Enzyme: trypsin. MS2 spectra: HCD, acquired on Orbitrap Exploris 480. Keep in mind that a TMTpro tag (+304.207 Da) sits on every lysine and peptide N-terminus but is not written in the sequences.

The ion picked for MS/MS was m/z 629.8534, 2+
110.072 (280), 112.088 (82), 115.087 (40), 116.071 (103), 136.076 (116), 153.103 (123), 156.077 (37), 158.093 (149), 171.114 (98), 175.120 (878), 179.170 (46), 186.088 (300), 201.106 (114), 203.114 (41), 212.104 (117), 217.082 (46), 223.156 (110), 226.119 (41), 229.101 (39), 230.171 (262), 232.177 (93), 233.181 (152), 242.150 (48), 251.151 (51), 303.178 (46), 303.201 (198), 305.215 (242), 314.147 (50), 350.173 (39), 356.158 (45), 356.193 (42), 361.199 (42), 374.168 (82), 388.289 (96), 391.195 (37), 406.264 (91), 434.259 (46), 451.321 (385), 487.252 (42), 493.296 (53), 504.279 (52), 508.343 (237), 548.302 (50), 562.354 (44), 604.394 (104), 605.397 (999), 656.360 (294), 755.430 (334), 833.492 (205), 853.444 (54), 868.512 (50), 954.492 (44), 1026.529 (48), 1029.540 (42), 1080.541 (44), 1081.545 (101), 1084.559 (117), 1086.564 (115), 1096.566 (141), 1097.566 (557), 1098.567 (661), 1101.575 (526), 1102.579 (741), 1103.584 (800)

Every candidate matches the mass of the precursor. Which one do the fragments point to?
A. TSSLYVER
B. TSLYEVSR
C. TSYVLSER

Candidate C, TSYVLSER. Ion matches (b and y): 4 for A, 4 for B and 9 for C.

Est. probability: 99%
Fragment annotation:
m/z 175.120: y1
m/z 391.195: y3
m/z 504.279: y4
m/z 853.444: y7
m/z 406.264: b1
m/z 493.296: b2
m/z 656.360: b3
m/z 755.430: b4
m/z 868.512: b5
m/z 158.093: y1-17
m/z 374.168: y3-17
m/z 487.252: y4-17
m/z 112.088: Imm-R-17
m/z 136.076: Imm-Y
m/z 305.215: intact tag